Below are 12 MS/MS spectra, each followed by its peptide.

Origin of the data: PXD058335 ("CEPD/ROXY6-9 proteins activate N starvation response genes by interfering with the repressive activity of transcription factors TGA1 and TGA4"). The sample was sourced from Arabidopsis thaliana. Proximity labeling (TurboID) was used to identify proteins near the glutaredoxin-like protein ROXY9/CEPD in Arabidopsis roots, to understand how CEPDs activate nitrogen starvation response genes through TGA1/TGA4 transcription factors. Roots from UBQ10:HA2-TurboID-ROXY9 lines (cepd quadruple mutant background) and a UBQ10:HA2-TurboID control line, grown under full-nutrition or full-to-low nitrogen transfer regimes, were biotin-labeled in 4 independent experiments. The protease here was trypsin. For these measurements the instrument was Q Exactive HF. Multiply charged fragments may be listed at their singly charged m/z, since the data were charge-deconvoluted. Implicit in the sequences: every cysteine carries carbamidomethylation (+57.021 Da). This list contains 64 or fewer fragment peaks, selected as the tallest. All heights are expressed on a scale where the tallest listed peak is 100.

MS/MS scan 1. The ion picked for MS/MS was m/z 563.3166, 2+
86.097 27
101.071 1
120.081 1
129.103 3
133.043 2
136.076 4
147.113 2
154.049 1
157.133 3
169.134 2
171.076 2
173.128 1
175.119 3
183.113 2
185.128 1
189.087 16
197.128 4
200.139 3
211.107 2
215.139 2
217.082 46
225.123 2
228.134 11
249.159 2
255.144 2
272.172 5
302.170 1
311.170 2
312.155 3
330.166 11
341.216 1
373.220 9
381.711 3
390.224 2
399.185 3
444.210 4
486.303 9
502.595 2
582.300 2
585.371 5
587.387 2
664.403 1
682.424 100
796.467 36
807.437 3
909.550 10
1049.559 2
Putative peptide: SEINPVLTPR
Assignment confidence: 99%
Lower-ranked matches: none in contention
Bond coverage: 8 of 9
Peaks accounted for: {"y6": 682.424, "b2": 217.082, "y7": 796.467, "L/I immonium": 86.097, "a2": 189.087, "internal IN": 228.134, "b3": 330.166, "y8": 909.550, "y4": 486.303, "y3": 373.220, "y5": 585.371, "y2": 272.172, "internal PV": 197.128, "b4": 444.210, "internal IN-CO": 200.139, "y1": 175.119, "b3-H2O": 312.155, "internal PV-CO": 169.134, "internal NPV": 311.170, "y2-NH3": 255.144, "y7-NH3(2+)": 390.224, "internal LT": 215.139, "a3": 302.170}

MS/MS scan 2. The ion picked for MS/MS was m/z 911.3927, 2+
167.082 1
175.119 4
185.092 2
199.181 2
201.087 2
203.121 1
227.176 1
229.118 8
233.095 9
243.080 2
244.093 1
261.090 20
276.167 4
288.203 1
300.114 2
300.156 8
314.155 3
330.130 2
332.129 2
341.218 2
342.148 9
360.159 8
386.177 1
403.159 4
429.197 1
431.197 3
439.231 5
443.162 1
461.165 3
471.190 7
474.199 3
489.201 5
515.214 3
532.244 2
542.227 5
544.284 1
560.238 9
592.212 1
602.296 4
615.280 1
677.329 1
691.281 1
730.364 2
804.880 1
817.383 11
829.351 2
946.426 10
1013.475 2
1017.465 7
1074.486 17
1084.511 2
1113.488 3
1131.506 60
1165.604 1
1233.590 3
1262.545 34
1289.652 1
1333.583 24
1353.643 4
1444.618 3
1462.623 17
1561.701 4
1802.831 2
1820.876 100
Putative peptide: EMVEAMGGAESQYYTR
Assignment confidence: 99%
Lower-ranked matches: none in contention
Bond coverage: 13 of 15
Peaks accounted for: {"y10": 1131.506, "y11": 1262.545, "y12": 1333.583, "b2": 261.090, "y13": 1462.623, "y9": 1074.486, "y6": 817.383, "y7": 946.426, "a2": 233.095, "b3-H2O": 342.148, "b5": 560.238, "internal VEA": 300.156, "b3": 360.159, "internal VE": 229.118, "y8": 1017.465, "b4-H2O": 471.190, "b5-H2O": 542.227, "b4": 489.201, "y3": 439.231, "y14": 1561.701, "y2": 276.167, "y1": 175.119, "y4": 602.296, "internal MVEA": 431.197, "y13-H2O": 1444.618, "y10-H2O": 1113.488, "internal EA": 201.087, "b2-H2O": 243.080, "internal EAM": 332.129, "a5": 532.244, "b6": 691.281}

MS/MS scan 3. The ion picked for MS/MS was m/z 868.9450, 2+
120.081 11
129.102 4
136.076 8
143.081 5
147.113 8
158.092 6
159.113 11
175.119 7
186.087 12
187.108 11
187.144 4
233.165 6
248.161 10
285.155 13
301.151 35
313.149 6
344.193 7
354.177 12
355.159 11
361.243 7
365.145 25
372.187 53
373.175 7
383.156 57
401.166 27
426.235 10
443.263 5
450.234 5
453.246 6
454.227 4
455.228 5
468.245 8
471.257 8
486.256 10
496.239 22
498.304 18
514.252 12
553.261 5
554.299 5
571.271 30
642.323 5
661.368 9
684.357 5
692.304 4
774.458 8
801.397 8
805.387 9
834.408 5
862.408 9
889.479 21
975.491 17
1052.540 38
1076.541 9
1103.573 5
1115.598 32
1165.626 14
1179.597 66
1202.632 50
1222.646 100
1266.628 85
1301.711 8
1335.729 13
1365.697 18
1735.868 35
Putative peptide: SVNAVSPSQFWM[Oxidation]VLR
Assignment confidence: 90%
Lower-ranked matches: none in contention
Bond coverage: 6 of 14
Peaks accounted for: {"y10": 1266.628, "y9": 1179.597, "b4": 372.187, "y10-CH4SO": 1202.632, "b3": 301.151, "y9-CH4SO": 1115.598, "y11": 1365.697, "internal VNA": 285.155, "b4-H2O": 354.177, "b2": 187.108, "F immonium": 120.081, "b4-NH3": 355.159, "a2": 159.113, "b5": 471.257, "y1": 175.119, "a4": 344.193, "y1-NH3": 158.092, "internal PSQ": 313.149, "b5-H2O": 453.246, "a5": 443.263, "b5-NH3": 454.227}

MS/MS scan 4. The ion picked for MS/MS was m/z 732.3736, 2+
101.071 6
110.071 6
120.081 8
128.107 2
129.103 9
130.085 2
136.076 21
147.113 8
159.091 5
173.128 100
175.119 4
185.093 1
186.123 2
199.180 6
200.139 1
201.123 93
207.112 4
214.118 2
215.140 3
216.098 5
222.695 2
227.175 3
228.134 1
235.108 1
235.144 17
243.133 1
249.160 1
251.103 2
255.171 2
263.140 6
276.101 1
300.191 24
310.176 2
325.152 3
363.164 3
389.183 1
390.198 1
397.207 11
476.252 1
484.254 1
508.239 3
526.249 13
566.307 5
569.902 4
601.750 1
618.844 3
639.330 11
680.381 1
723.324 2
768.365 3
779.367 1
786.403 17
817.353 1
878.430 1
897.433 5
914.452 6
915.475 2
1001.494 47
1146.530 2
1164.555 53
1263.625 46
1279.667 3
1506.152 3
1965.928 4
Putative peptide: TVVYSQFLESYK
Assignment confidence: 99%
Lower-ranked matches: none in contention
Bond coverage: 9 of 11; From protein: 26S proteasome non-ATPase regulatory subunit 6 homolog (RPN7, Q93Y35)
Peaks accounted for: {"a2": 173.128, "b2": 201.123, "y9": 1164.555, "y8": 1001.494, "y10": 1263.625, "b3": 300.191, "Y immonium": 136.076, "internal VY-CO": 235.144, "y6": 786.403, "y4": 526.249, "y3": 397.207, "y5": 639.330, "y1-H2O": 129.103, "F immonium": 120.081, "y1": 147.113, "internal VY": 263.140, "Q immonium": 101.071, "y7-NH3": 897.433, "internal SQ": 216.098, "y4-H2O": 508.239, "internal SQF": 363.164, "internal LE-CO": 215.140, "internal YS": 251.103, "y2": 310.176, "y1-NH3": 130.085, "internal LE": 243.133, "internal SQFL": 476.252}

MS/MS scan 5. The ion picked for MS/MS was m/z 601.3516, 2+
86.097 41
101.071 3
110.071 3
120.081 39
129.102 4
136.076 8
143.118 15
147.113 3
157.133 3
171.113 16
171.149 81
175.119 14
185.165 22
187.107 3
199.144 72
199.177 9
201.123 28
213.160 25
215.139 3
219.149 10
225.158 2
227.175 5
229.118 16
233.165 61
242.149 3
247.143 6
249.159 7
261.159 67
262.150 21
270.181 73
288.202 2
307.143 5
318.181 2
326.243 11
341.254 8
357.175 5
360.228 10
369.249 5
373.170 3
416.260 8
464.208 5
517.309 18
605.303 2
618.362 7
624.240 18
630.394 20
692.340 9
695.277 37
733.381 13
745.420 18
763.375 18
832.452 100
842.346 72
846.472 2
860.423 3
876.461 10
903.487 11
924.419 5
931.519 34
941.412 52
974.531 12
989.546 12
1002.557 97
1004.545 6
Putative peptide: LVLLASGLQCK
Assignment confidence: 90%
Lower-ranked matches: none in contention
Bond coverage: 7 of 10
Peaks accounted for: {"L/I immonium": 86.097, "b2": 213.160, "a2": 185.165, "y7": 763.375, "y9": 989.546, "b3": 326.243, "y8": 876.461, "y6": 692.340, "y2": 307.143, "y1-H2O": 129.102, "y1": 147.113, "Q immonium": 101.071, "y5": 605.303}
Further peaks fit a co-eluting peptide: VVAVSDITGAIR (2+, m/z 600.85): y1 175.119, b2 199.144, b3 270.181, y2 288.202, b4 369.249, y4 416.260, y5 517.309, y6 630.394, y7 745.420, y8 832.452, y9 931.519, y10 1002.557

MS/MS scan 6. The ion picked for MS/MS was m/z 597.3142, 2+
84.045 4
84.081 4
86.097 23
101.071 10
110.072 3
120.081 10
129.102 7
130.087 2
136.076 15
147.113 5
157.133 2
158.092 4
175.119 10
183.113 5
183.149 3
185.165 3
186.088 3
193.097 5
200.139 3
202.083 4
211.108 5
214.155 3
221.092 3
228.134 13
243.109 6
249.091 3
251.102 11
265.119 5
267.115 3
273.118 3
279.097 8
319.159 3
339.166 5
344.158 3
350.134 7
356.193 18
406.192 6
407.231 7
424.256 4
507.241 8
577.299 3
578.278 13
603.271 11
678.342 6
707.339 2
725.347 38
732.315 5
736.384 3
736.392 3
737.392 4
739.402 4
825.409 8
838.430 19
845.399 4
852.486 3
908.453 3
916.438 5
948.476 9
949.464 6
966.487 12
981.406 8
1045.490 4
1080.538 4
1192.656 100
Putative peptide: LNQIFATSGDK
Assignment confidence: 99%
Lower-ranked matches: none in contention
Bond coverage: 9 of 10
Peaks accounted for: {"y7": 725.347, "L/I immonium": 86.097, "y8": 838.430, "b3": 356.193, "b2": 228.134, "y6": 578.278, "y9": 966.487, "F immonium": 120.081, "Q immonium": 101.071, "y9-H2O": 948.476, "y5": 507.241, "y1-H2O": 129.102, "y9-NH3": 949.464, "y4": 406.192, "y1": 147.113, "b3-NH3": 339.166, "b2-NH3": 211.108, "K-NH3 immonium": 84.081, "Q-NH3 immonium": 84.045, "y10": 1080.538, "y3": 319.159, "a2": 200.139, "y7-H2O": 707.339, "y1-NH3": 130.087}

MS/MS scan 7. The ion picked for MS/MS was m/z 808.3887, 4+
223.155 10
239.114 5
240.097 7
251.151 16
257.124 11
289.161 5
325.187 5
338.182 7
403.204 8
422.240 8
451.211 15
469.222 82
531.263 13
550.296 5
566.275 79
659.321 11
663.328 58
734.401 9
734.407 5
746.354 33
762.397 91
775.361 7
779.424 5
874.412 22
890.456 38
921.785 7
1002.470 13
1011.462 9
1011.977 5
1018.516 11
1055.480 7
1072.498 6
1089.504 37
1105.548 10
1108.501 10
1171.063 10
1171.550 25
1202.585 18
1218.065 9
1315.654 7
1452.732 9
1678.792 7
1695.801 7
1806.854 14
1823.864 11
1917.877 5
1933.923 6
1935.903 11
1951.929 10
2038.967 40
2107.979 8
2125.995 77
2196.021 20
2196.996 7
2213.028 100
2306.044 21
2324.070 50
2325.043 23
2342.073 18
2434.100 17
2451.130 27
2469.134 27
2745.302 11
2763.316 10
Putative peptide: HISMPPVQQSSSQQQDHLLSQQSQQNNR
Assignment confidence: 99%
Lower-ranked matches: none in contention
Bond coverage: 23 of 27
Peaks accounted for: {"y19": 2213.028, "b7": 762.397, "b4": 469.222, "b5": 566.275, "y18": 2125.995, "b6": 663.328, "y20-NH3": 2324.070, "y17": 2038.967, "b8": 890.456, "y9": 1089.504, "y6": 746.354, "y21": 2469.134, "y21-H2O": 2451.130, "y7": 874.412, "y19-NH3": 2196.021, "y10": 1202.585, "b2": 251.151, "b4-H2O": 451.211, "y15-NH3": 1806.854, "y4": 531.263, "y8": 1002.470, "y5": 659.321, "b9": 1018.516, "internal QQ": 257.124, "y24-NH3": 2745.302, "y15": 1823.864, "b10": 1105.548, "y16": 1951.929, "a2": 223.155, "y17-NH3(2+)": 1011.462, "y12": 1452.732, "a7": 734.401, "y18-H2O": 2107.979, "y3": 403.204, "internal PPVQ": 422.240, "y14": 1695.801, "b3": 338.182, "y14-NH3": 1678.792, "y16-H2O": 1933.923, "internal PPVQQ": 550.296, "internal PVQ": 325.187, "y2": 289.161}

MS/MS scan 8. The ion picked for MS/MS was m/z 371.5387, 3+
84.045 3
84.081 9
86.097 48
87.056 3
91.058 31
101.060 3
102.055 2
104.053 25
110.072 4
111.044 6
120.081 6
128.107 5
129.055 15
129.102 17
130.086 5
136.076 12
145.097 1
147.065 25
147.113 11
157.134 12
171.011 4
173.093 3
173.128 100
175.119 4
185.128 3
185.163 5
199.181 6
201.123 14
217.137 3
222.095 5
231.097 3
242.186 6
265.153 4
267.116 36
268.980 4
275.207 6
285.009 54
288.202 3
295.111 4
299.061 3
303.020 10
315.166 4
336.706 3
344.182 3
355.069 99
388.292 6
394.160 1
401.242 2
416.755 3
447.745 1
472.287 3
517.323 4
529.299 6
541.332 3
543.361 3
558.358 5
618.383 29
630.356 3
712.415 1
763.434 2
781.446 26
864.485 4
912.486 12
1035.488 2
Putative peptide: SIMYTELKK
Assignment confidence: 99%
Lower-ranked matches: none in contention
Bond coverage: 6 of 8; From protein: Topless-related protein 2 (TPR2, Q9LRZ0)
Peaks accounted for: {"a2": 173.128, "L/I immonium": 86.097, "y5": 618.383, "y6": 781.446, "M immonium": 104.053, "y1-H2O": 129.102, "b2": 201.123, "y7": 912.486, "Y immonium": 136.076, "y1": 147.113, "K-NH3 immonium": 84.081, "y2": 275.207, "y3": 388.292, "y1-NH3": 130.086, "E-H2O immonium": 84.045, "internal TEL": 344.182, "E immonium": 102.055, "y6-H2O": 763.434, "internal YTE": 394.160, "y7-H2O(2+)": 447.745}

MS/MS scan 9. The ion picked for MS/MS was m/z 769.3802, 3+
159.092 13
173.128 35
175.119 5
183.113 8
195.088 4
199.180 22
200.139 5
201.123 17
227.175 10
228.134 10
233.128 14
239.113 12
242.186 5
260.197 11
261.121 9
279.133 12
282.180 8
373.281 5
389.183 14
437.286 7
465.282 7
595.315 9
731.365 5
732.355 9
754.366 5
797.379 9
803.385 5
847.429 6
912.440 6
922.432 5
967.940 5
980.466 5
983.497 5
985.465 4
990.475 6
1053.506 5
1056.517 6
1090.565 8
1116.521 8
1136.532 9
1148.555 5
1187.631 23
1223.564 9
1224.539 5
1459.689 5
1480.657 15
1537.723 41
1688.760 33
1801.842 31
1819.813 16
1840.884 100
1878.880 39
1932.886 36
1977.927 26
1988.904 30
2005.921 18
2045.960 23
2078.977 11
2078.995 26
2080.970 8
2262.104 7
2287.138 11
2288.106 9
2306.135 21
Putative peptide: VTVQGEVIEQSFGEAHLCFR
Assignment confidence: 90%
Lower-ranked matches: none in contention
Bond coverage: 8 of 19
Peaks accounted for: {"y16": 1878.880, "a2": 173.128, "y17-H2O": 1988.904, "prec": 2306.135, "b2": 201.123, "y12": 1480.657, "y5": 732.355, "y9": 1136.532, "y13(2+)": 797.379, "y10": 1223.564, "b3-H2O": 282.180, "b2-H2O": 183.113, "y1": 175.119, "y18(2+)": 1053.506}

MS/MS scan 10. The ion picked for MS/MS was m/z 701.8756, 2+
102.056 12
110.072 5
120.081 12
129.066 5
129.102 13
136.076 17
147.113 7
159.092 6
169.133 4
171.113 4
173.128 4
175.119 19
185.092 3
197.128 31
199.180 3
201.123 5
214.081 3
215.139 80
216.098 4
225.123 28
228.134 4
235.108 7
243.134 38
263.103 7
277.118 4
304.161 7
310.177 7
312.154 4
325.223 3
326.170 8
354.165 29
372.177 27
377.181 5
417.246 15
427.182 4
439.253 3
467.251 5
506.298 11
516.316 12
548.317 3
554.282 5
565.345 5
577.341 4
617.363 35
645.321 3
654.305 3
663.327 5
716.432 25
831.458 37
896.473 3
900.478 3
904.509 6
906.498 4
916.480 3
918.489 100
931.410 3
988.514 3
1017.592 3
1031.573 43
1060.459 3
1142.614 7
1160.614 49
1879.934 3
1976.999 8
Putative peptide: EIELSDVTVLER
Assignment confidence: 99%
Lower-ranked matches: none in contention
Bond coverage: 10 of 11
Peaks accounted for: {"y8": 918.489, "a2": 215.139, "y10": 1160.614, "y9": 1031.573, "b2": 243.134, "y7": 831.458, "y5": 617.363, "b3-H2O": 354.165, "b2-H2O": 225.123, "b3": 372.177, "y6": 716.432, "y1": 175.119, "y3": 417.246, "a1": 102.056, "y4": 516.316, "y2": 304.161, "y10-H2O": 1142.614, "b4-H2O": 467.251, "b5-H2O": 554.282, "internal LS": 201.123, "internal LS-CO": 173.128, "y8-H2O": 900.478}

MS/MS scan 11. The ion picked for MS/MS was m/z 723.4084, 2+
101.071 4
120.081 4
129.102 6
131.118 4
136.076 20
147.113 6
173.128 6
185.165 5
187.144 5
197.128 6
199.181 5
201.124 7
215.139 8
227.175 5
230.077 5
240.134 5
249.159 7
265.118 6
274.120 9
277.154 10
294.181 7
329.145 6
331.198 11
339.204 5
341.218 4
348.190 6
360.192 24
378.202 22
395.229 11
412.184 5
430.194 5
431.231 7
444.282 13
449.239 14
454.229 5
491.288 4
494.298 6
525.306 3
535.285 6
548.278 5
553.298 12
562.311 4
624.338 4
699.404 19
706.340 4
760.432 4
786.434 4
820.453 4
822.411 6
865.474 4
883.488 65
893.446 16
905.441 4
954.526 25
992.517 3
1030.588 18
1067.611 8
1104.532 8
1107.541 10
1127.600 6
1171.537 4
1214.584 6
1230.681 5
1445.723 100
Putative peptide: ITYLAPSPGTLPSK with an M+1 precursor
Assignment confidence: 90%
Lower-ranked matches: none in contention
Bond coverage: 9 of 13
Peaks accounted for: {"y9": 883.488, "y10": 954.526, "b3-H2O": 360.192, "b3": 378.202, "Y immonium": 136.076, "y7": 699.404, "internal TYLA": 449.239, "y4": 444.282, "internal PSPGTL": 553.298, "y3": 331.198, "b2": 215.139, "y11": 1067.611, "y1": 147.113, "y1-H2O": 129.102, "b2-H2O": 197.128, "internal YLA": 348.190, "a2": 187.144, "y12": 1230.681, "b4": 491.288, "y8": 786.434, "y9-H2O": 865.474, "y11-H2O(2+)": 525.306}

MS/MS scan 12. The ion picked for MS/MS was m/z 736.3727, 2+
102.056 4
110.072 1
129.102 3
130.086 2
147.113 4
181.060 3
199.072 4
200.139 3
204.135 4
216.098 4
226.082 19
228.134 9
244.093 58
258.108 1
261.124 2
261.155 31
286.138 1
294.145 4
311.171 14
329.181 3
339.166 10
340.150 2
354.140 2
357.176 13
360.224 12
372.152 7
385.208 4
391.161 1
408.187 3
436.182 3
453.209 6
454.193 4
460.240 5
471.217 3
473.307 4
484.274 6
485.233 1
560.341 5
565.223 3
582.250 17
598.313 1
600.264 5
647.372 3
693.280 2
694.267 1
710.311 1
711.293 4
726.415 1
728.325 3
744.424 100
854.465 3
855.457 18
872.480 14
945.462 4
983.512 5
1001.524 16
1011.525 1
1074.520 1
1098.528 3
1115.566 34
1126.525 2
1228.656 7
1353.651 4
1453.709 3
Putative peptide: ENINEQPSSLVGGK
Assignment confidence: 99%
Lower-ranked matches: none in contention
Bond coverage: 12 of 13
Peaks accounted for: {"y8": 744.424, "b2": 244.093, "y11": 1115.566, "y3": 261.155, "b2-H2O": 226.082, "y9-NH3": 855.457, "b5-H2O": 582.250, "y10": 1001.524, "y9": 872.480, "b3": 357.176, "y4": 360.224, "b3-H2O": 339.166, "internal NI": 228.134, "y12": 1228.656, "internal NEQ": 372.152, "b4-H2O": 453.209, "internal PSSLV": 484.274, "b5": 600.264, "y6": 560.341, "y10-H2O": 983.512, "a2": 216.098, "y2": 204.135, "internal PSSL": 385.208, "y1": 147.113, "y5": 473.307, "a1": 102.056, "b4-NH3": 454.193, "b6-NH3": 711.293, "y1-H2O": 129.102, "y9-H2O": 854.465, "y7": 647.372, "b4": 471.217, "b6": 728.325, "a3": 329.181, "internal NI-CO": 200.139, "b3-NH3": 340.150, "y1-NH3": 130.086, "internal NEQ-H2O": 354.140, "y8-H2O": 726.415, "internal EQ": 258.108, "internal INEQ": 485.233, "b6-H2O": 710.311}